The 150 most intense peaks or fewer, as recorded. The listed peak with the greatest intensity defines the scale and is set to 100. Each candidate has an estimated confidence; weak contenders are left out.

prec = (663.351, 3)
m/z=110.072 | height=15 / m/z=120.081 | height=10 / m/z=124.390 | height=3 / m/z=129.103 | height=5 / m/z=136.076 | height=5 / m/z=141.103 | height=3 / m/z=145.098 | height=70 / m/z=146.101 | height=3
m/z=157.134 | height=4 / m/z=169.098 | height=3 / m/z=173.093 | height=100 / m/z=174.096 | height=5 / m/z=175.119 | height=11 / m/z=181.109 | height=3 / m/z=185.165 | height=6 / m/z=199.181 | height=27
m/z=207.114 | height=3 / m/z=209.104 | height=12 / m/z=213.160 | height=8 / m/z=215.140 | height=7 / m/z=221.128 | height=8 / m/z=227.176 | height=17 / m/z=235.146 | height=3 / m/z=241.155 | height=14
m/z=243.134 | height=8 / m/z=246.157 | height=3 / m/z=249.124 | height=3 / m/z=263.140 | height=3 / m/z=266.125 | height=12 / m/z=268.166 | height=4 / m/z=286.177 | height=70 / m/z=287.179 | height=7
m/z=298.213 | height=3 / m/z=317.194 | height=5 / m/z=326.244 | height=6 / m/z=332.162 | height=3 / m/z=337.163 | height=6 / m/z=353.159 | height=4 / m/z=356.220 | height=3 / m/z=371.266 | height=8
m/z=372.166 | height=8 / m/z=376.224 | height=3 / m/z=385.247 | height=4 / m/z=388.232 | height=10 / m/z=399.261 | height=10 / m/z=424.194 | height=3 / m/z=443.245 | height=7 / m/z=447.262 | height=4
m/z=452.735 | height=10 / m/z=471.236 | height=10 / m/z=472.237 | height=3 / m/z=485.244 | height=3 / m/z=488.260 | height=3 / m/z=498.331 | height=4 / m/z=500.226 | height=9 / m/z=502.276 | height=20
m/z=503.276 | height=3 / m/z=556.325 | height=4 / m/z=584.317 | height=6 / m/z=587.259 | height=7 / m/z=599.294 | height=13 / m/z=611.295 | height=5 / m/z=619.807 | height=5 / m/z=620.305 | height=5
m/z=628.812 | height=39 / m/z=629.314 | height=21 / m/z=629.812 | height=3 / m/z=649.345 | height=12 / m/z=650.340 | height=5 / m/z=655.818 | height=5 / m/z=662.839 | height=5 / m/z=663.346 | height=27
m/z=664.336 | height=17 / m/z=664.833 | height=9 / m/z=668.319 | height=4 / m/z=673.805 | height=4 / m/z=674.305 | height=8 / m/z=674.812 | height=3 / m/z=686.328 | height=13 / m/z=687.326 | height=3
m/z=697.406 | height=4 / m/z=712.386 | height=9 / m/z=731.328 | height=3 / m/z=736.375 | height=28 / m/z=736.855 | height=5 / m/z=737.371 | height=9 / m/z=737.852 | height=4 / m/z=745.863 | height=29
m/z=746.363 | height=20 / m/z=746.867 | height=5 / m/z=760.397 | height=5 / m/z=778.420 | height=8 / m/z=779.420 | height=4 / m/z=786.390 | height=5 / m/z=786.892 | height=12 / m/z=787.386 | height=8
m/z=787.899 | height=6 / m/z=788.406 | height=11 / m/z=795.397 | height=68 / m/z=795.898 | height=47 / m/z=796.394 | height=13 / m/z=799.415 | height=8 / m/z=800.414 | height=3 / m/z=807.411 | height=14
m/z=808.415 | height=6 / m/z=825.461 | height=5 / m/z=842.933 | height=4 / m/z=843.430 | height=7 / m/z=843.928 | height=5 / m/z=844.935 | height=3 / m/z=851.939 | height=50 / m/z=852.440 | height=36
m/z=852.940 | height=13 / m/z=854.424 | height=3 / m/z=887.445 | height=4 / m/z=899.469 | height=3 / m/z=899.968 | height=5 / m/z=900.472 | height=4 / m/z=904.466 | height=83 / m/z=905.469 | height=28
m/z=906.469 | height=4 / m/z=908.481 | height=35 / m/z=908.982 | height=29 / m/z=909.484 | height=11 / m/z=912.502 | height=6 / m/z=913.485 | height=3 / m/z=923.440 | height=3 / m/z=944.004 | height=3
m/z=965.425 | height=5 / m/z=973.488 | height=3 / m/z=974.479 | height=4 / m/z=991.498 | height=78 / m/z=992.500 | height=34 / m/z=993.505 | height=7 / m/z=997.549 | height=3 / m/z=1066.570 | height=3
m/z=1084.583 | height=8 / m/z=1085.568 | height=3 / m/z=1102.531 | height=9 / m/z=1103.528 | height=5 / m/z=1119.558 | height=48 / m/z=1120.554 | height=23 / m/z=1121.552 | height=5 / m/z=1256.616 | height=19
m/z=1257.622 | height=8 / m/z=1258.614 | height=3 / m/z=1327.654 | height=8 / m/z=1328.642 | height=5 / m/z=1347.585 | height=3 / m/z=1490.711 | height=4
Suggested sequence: TALIVYAHQSPASFNAAAR 0.99
Calculated monoisotopic mass: 1987.0276 Da
Explained intensity: 81%
Backbone bonds with an ion: 18 of 18
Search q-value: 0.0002
Source protein: NAD(P)H dehydrogenase [quinone] 1 (nqo1, A0A2R8PW65)
Protein positions: 5-23
Taxon: Danio rerio
Residues the ladder does not order: none
Explained peaks:
175.119 → y1
246.157 → y2
317.194 → y3
388.232 → y4
502.276 → y5
649.345 → y6
736.375 → y7
807.411 → y8
904.466 → y9
452.735 → y9++
991.498 → y10
1119.558 → y11
1256.616 → y12
628.812 → y12++
1327.654 → y13
1490.711 → y14
745.863 → y14++
795.397 → y15++
851.939 → y16++
908.481 → y17++
944.004 → y18++
173.093 → b2
286.177 → b3
399.261 → b4
498.331 → b5
997.549 → b9
1084.583 → b10
485.244 → y5-NH3
887.445 → y9-NH3
973.488 → y10-H2O
974.479 → y10-NH3
1102.531 → y11-NH3
619.807 → y12-H2O++
655.818 → y13-NH3++
736.855 → y14-H2O++
786.390 → y15-H2O++
842.933 → y16-H2O++
843.430 → y16-NH3++
899.469 → y17-H2O++
899.968 → y17-NH3++
268.166 → b3-H2O
1066.570 → b10-H2O
145.098 → a2
371.266 → a4
141.103 → internal-PA-CO
169.098 → internal-PA
181.109 → internal-AH-CO
185.165 → internal-IV-CO
199.181 → internal-LI-CO
209.104 → internal-AH
213.160 → internal-IV
227.176 → internal-LI
235.146 → internal-VY-CO
263.140 → internal-VY
266.125 → internal-HQ
298.213 → internal-ALI
326.244 → internal-LIV
337.163 → internal-AHQ
353.159 → internal-HQS
372.166 → internal-YAH
376.224 → internal-IVY
424.194 → internal-AHQS
447.262 → internal-IVYA
471.236 → internal-VYAH
500.226 → internal-YAHQ
110.072 → imm. H
120.081 → imm. F
136.076 → imm. Y
146.101 → a2 iso1
174.096 → b2 iso1
287.179 → b3 iso1
472.237 → internal-VYAH iso1
503.276 → y5 iso1
620.305 → y12-H2O++ iso1
629.314 → y12++ iso1
629.812 → y12++ iso2
746.363 → y14++ iso1
746.867 → y14++ iso2
795.898 → y15++ iso1
796.394 → y15++ iso2
808.415 → y8 iso1
843.928 → y16-NH3++ iso1
852.440 → y16++ iso1
852.940 → y16++ iso2
900.472 → y17-NH3++ iso1
905.469 → y9 iso1
906.469 → y9 iso2
908.982 → y17++ iso1
909.484 → y17++ iso2
992.500 → y10 iso1
993.505 → y10 iso2
1103.528 → y11-NH3 iso1
1120.554 → y11 iso1
1121.552 → y11 iso2
1257.622 → y12 iso1

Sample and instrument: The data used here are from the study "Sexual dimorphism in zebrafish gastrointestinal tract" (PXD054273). The material is from Danio rerio. For digestion, trypsin was used. Fragmentation was carried out by HCD, with Q Exactive HF as the instrument.